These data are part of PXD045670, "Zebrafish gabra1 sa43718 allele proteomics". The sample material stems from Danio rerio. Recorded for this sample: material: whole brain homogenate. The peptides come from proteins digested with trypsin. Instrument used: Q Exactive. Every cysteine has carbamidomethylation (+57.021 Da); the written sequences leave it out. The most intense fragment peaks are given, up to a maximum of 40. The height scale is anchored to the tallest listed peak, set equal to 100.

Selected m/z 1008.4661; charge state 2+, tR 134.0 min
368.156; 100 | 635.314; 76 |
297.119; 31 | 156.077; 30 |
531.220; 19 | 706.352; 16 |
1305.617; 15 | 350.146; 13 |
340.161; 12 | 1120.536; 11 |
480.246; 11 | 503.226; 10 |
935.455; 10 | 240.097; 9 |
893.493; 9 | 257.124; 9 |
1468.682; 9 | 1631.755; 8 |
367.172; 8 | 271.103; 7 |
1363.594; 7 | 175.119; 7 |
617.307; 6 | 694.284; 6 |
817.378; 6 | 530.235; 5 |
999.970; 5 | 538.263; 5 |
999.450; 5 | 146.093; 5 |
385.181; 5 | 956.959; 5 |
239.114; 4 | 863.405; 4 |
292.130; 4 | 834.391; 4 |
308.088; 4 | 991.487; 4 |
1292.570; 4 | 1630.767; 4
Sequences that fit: {"QQGAYYGQGQTQAPGLPDH": "99%"}
Formula: C87H126N26O30
Calculated monoisotopic mass: 2014.9133 Da
Matched intensity: 86%
Cleavages seen: 12 of 18
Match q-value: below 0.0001
Protein: Far upstream element-binding protein 3 (fubp3, Q5RKQ3)
Protein's organism: Danio rerio
Observed mass: 2014.918 Da
Residues the ladder does not order: G3-A4, G7-Q8, G9-Q10, T11-Q12, G15-L16
Peaks accounted for:
  156.08 y(1)
  239.11 b(2)-H2O
  240.10 b(2)-NH3
  257.12 b(2)
  271.10 y(2)
  292.13 internal GAY
  297.12 b(3)-NH3
  350.15 y(3)-H2O
  367.17 b(4)-H2O
  368.16 y(3)
  385.18 b(4)
  480.25 internal PGLPD
  530.24 b(5)-H2O
  531.22 b(5)-NH3
  538.26 y(5)
  617.31 y(6)-H2O
  635.31 y(6)
  694.28 b(6)-NH3
  706.35 y(7)
  817.38 y(8)-NH3
  935.46 y(9)
  999.45 p-H2O²⁺
  1120.54 y(11)
  1292.57 b(12)-H2O
  1305.62 y(13)
  1363.59 b(13)-H2O
  1468.68 y(14)
  1630.77 b(16)-H2O
  1631.76 y(15)